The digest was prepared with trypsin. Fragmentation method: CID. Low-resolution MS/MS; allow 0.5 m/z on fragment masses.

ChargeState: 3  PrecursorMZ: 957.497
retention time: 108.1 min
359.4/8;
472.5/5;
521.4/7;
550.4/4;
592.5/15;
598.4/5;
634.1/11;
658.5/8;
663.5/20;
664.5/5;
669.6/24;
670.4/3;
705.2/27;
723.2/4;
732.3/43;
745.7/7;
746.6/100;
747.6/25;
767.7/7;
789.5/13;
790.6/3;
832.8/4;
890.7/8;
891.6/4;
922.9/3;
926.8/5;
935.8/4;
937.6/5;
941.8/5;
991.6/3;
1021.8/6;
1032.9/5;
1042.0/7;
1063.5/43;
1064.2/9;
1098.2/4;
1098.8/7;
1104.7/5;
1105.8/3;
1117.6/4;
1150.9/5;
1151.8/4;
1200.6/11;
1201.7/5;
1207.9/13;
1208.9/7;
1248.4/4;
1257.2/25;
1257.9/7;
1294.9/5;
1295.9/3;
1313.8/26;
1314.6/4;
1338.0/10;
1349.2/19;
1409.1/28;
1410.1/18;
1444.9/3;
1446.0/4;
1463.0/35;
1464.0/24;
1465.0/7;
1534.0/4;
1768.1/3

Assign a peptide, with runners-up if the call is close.
[TMTpro]-SGTPVPPPSAAAAPASGEMTMDALLAR
Estimated probability: 0.99

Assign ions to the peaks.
{"b(5)": 746.6, "y(14)++": 732.3, "y(22)++": 1063.5, "y(14)": 1463.0, "b(13)": 1409.1, "b(13)++": 705.2, "b(5) iso1": 747.6, "y(14) iso1": 1464.0, "b(12)++": 669.6, "b(13) iso1": 1410.1, "y(11)": 1207.9, "y(7)": 789.5, "b(11)++": 634.1, "b(12)": 1338.0, "y(6)": 658.5, "y(8)": 890.7, "y(3)": 359.4, "b(20)++": 1042.0, "y(15)++": 767.7, "y(11) iso1": 1208.9, "y(9)": 1021.8, "y(12)": 1294.9, "y(10)": 1150.9, "y(4)": 472.5, "b(20)-H2O++": 1032.9, "y(15)": 1534.0, "b(16)++": 832.8, "y(10) iso1": 1151.8, "y(14)-H2O++": 723.2, "b(3)": 550.4, "y(8) iso1": 891.6, "y(7) iso1": 790.6, "y(12) iso1": 1295.9, "y(14)-H2O": 1444.9}

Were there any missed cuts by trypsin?
None present.

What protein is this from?
Ankyrin repeat and LEM domain-containing protein 2 (ANKLE2, Q86XL3), residues 45 to 71.

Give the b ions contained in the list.
b3, b5, b11, b12, b13, b16 and b20.

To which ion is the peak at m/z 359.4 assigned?
For m/z 359.4, the assignment is y(3): the last 3 residues (LAR), charge 1+.